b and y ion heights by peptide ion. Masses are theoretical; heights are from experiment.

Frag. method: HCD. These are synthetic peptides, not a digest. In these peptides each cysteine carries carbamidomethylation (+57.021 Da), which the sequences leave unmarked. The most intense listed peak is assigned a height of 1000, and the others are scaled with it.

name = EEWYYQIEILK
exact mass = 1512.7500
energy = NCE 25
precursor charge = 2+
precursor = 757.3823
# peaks
147.113 | 140 "y1+"
259.092 | 330 "b2+"
260.197 | 170 "y2+"
373.281 | 130 "y3+"
445.172 | 260 "b3+"
453.768 | 20 "y7++"
502.324 | 230 "y4+"
535.300 | 50 "y8++"
608.235 | 80 "b4+"
615.408 | 240 "y5+"
628.340 | 270 "y9++"
743.466 | 440 "y6+"
771.298 | 30 "b5+"
899.357 | 20 "b6+"
906.529 | 1000 "y7+"
1012.441 | 20 "b7+"
1069.593 | 540 "y8+"
1141.484 | 20 "b8+"
1255.672 | 250 "y9+"

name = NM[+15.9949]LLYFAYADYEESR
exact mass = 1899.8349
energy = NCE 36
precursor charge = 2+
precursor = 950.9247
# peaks
175.119 | 90 "y1+"
262.086 | 1000 "b2+"
262.151 | 170 "y2+"
375.170 | 510 "b3+"
391.194 | 80 "y3+"
488.254 | 70 "b4+"
520.236 | 30 "y4+"
683.299 | 440 "y5+"
798.326 | 80 "y6+"
869.364 | 110 "y7+"
1032.427 | 190 "y8+"
1103.464 | 250 "y9+"
1250.532 | 270 "y10+"
1413.596 | 260 "y11+"
1526.680 | 70 "y12+"
1639.764 | 30 "y13+"

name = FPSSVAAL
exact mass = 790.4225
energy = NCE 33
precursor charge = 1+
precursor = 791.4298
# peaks
203.139 | 112 "y2+"
245.128 | 862 "b2+"
274.176 | 125 "y3+"
332.160 | 600 "b3+"
419.193 | 812 "b4+"
518.261 | 1000 "b5+"
589.298 | 987 "b6+"
644.361 | 337 "y7+"
660.335 | 513 "b7+"

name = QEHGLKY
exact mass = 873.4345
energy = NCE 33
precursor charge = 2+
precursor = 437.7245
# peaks
182.081 | 1000 "y1+"
258.108 | 98 "b2+"
309.174 | 295 "y5++"
310.176 | 558 "y2+"
347.188 | 213 "b6++"
395.167 | 98 "b3+"
423.260 | 49 "y3+"
452.189 | 164 "b4+"
480.282 | 246 "y4+"
565.273 | 229 "b5+"
617.341 | 279 "y5+"
693.368 | 98 "b6+"
746.383 | 49 "y6+"